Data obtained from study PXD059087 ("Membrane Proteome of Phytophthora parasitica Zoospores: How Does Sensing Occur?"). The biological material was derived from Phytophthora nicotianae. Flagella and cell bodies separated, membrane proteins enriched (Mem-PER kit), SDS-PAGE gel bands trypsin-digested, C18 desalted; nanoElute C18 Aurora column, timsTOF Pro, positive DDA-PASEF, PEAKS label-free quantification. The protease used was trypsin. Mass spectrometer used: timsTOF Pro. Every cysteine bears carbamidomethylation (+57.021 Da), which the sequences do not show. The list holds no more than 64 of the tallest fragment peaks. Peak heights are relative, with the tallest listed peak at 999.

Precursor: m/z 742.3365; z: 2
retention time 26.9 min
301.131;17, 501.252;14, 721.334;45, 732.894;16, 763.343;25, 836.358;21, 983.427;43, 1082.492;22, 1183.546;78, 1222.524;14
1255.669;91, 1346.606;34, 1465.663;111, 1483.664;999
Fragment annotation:
721.334 → y6
836.358 → y7
983.427 → y8
1082.492 → y9
1183.546 → y10
1346.606 → y11
301.131 → b2
501.252 → b4
763.343 → b6
1222.524 → b10
1483.664 → precursor
Candidates:
1. HYTVFDWGTDSR, 99%
Calculated monoisotopic mass: 1482.6528 Da
Precursor error: +3.8 ppm
Explained intensity: 86%
Bonds covered: 7 of 11